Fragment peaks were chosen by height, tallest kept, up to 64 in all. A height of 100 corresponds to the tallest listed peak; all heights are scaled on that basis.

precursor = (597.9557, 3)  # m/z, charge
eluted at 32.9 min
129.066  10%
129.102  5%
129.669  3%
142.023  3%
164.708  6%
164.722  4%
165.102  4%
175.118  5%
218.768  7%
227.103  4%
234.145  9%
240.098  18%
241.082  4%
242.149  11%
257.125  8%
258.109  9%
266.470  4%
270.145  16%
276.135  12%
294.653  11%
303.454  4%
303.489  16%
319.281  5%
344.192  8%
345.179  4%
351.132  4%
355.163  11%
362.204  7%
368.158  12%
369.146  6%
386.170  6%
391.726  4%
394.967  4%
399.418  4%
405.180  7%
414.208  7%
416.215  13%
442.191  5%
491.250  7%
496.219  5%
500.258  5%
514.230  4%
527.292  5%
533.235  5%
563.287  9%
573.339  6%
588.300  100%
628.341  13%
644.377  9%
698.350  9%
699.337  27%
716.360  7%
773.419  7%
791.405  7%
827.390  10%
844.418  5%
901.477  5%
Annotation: 234.145 -> y2, 362.204 -> y3, 491.250 -> y4, 588.300 -> y5, 294.653 -> y5 2+, 716.360 -> y6, 844.418 -> y7, 416.215 -> b4, 563.287 -> b5, 129.102 -> y1-H2O, 344.192 -> y3-H2O, 345.179 -> y3-NH3, 698.350 -> y6-H2O, 699.337 -> y6-NH3, 827.390 -> y7-NH3, 270.145 -> b3-H2O, 227.103 -> internal-PE, 240.098 -> internal-QE-H2O, 242.149 -> internal-LQ, 257.125 -> internal-QQ, 258.109 -> internal-QE, 276.135 -> internal-QF, 355.163 -> internal-QPE, 368.158 -> internal-QEQ-H2O, 386.170 -> internal-QEQ, 405.180 -> internal-FQE, 442.191 -> internal-PEQS, 514.230 -> internal-QEQQ, 533.235 -> internal-QFQE
Possible sequences:
1. SSLQFQEQQQPEQSK 99%
Formula: C75H118N22O29 | Calculated mass: 1790.8435 Da | Share of listed intensity explained: 68% | From protein: RNA-directed DNA polymerase (ORF, Q94885) | Precursor neutral mass: 1790.845 Da | Residues the ladder does not order: S1-Q4, Q6-Q8, S14-K15

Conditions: The analysed material came from Drosophila melanogaster. Conditions of this sample: material: cultured cells; medium: Schneider's Drosophila medium; time: 48 h. Enzyme: trypsin. Precursors were fragmented using HCD; instrument: Q Exactive HF.